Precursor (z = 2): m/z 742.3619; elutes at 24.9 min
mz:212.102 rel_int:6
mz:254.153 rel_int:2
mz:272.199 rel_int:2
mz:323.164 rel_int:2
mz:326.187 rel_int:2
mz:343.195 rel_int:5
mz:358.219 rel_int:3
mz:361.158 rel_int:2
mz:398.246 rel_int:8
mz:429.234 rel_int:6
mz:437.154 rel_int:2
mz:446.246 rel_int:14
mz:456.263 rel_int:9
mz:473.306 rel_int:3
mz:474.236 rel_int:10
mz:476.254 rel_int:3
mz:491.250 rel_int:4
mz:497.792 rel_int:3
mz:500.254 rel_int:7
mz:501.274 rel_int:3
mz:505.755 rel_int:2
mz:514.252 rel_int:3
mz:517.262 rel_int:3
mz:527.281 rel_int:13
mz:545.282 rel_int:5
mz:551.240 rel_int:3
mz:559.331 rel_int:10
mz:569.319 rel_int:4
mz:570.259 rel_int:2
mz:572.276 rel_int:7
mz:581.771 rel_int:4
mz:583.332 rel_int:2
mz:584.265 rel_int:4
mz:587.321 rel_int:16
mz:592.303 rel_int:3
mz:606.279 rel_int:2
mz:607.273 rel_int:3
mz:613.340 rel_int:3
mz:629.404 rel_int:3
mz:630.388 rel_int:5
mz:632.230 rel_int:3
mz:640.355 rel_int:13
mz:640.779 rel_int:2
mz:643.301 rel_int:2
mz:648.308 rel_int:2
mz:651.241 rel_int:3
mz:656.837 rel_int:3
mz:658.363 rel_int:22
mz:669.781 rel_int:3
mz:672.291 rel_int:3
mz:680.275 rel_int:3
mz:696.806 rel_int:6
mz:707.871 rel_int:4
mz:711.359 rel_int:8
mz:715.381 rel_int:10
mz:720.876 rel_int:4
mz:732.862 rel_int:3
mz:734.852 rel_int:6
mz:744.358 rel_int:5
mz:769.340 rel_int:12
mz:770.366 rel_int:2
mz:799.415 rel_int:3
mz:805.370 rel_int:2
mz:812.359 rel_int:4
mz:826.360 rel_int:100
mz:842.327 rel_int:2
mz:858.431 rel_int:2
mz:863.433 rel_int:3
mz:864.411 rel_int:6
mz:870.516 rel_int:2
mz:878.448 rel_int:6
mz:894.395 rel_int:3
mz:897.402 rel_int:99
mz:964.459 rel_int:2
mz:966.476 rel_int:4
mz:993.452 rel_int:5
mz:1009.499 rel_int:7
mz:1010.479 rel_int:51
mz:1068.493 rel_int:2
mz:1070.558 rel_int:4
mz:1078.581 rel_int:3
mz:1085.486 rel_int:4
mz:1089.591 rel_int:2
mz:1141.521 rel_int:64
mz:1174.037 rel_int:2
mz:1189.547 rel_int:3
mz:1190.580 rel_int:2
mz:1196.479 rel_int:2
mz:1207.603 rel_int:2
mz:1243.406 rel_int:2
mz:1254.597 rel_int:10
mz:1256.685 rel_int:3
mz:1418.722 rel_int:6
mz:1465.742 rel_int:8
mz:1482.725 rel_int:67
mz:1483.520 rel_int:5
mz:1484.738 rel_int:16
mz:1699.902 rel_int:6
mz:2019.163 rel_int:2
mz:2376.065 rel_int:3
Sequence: GTAIMLAGYDQDTK (confidence 99%)
Modifications: none
Formula: C63H102N16O23S
Theoretical neutral mass: 1482.7024 Da
Bonds covered: 8 of 13
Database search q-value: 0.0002
Measured neutral mass: 1482.709 Da
Cleavage: one end was not made by the enzyme
Order not shown by the fragments: G1-A3, Q11-K14
Peak annotations:
ion	m/z
b3-H2O	212.10
b4	343.20
IML internal	358.22
a5	446.25
b5	474.24
y4	491.25
a6	559.33
b6-H2O	569.32
b6	587.32
y5	606.28
b7-H2O	640.36
b7	658.36
b8	715.38
y6	769.34
y7	826.36
b9	878.45
y8	897.40
b10	993.45
y9	1010.48
y10	1141.52
y11	1254.60

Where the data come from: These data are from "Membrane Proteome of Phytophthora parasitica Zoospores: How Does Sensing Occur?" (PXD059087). Species: Phytophthora nicotianae. Conditions of this sample: material: zoospore flagella membrane fraction; time: zoospore stage; medium: V8 liquid medium, then 2% water agar for 7 days, zoospores released in water; extract: membrane-enriched (Mem-PER), SDS-PAGE gel band in-gel tryptic digest. Enzymatic digestion was performed using trypsin. Mass spectrometer used: timsTOF Pro.